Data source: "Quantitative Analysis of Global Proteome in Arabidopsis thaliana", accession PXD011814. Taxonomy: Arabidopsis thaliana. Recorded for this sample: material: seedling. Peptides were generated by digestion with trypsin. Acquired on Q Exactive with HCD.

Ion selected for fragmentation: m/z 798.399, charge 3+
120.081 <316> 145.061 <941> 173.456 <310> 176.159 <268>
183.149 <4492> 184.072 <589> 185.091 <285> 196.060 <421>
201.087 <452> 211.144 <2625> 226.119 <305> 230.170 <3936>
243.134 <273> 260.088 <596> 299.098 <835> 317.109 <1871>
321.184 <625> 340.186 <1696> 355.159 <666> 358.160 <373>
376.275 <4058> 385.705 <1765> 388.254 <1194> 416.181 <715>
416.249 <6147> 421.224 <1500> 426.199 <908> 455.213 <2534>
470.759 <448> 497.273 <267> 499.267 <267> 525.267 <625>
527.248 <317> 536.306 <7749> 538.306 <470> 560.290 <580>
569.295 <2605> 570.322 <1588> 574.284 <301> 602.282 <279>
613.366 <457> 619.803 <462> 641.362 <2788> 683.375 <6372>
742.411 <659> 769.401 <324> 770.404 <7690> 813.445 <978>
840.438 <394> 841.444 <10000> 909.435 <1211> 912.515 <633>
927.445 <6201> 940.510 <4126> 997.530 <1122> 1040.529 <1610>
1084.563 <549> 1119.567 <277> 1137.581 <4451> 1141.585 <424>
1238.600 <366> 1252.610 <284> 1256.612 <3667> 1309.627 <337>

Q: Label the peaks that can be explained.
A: 376.28 y1+ +K[+229.1629]; 536.31 y2+ +C[+57.0215]; 683.38 y3+ +F; 927.45 y5+ +ED; 1040.53 y6+ +L; 1137.58 y7+ +P; 569.30 y7++; 1252.61 y8+ +D; 1309.63 y9+ +G; 416.25 b1+ +[+229.1629]-W; 570.32 b3+ +PG; 641.36 b4+ +A; 770.40 b5+ +E; 841.44 b6+ +A; 940.51 b7+ +V; 997.53 b8+ +G; 1084.56 b9+ +S; 1141.59 b10+ +G; 1256.61 b11+ +D; 909.44 y5-H2O+; 1119.57 y7-H2O+; 560.29 y7-H2O++; 1238.60 b11-H2O+; 388.25 a1+; 613.37 a4+; 742.41 a5+; 813.45 a6+; 912.52 a7+; 145.06 internal GS; 183.15 internal PL-CO; 201.09 internal AE; 211.14 internal PL; 226.12 internal PGA; 243.13 internal LE; 260.09 internal SGD; 317.11 internal GSGD; 340.19 internal PLE; 355.16 internal PGAE; 358.16 internal LED; 426.20 internal PGAEA; 455.21 internal DPLE; 525.27 internal PGAEAV; 602.28 internal PLEDF; 120.08 imm. F; 230.17 intact tag

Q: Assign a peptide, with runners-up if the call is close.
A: [+229.1629]-WPGAEAVGSGDPLEDFC[+57.0215]K[+229.1629] [0.99]

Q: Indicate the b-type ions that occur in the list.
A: b1, b3, b4, b5, b6, b7, b8, b9, b10 and b11.

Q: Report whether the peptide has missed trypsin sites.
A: No, none.

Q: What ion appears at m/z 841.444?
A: The ion observed at m/z 841.444 is b6+. It represents the first 6 residues (WPGAEA), charge 1+.

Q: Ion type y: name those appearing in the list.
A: y1, y2, y3, y5, y6, y7, y8 and y9.